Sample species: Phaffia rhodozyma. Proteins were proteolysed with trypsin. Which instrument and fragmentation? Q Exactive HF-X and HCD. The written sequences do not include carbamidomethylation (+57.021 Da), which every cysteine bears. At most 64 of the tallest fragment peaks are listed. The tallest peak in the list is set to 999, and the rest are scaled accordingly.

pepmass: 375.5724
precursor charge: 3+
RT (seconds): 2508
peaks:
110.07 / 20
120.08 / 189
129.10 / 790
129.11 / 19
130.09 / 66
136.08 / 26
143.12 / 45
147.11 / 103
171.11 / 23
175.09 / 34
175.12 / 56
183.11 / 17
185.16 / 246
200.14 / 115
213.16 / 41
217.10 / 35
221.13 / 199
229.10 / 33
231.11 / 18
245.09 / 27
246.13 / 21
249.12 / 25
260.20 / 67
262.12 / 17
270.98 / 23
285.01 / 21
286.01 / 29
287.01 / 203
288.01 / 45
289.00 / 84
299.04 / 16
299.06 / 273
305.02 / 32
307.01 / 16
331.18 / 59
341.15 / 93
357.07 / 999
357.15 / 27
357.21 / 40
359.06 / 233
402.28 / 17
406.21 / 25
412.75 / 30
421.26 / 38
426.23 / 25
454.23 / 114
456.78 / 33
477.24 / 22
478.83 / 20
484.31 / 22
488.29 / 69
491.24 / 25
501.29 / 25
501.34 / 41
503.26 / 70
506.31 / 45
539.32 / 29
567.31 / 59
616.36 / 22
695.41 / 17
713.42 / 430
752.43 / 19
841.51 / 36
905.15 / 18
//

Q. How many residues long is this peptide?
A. Peptide length = 10 residues.

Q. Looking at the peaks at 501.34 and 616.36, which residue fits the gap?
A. The residue matching the gap of 115.02 is aspartate (D), residue mass 115.03.

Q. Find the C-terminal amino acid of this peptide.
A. Lysine, symbol K.

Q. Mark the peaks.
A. 147.11 is y1 +K, 260.20 is y2 +I, 501.34 is y4 +QL, 616.36 is y5 +D, 713.42 is y6 +P, 357.21 is y6^2, 841.51 is y7 +K, 421.26 is y7^2, 456.78 is y8^2 +A, 506.31 is y9^2 +V, 213.16 is b2 +LV, 752.43 is b7, 129.10 is y1-18, 130.09 is y1-17, 484.31 is y4-17, 695.41 is y6-18, 412.75 is y7-17^2, 185.16 is a2, 341.15 is internal PDQ, 454.23 is internal PDQL, 567.31 is internal PDQLI

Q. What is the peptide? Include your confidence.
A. LVAKPDQLIK
Estimated confidence: 0.99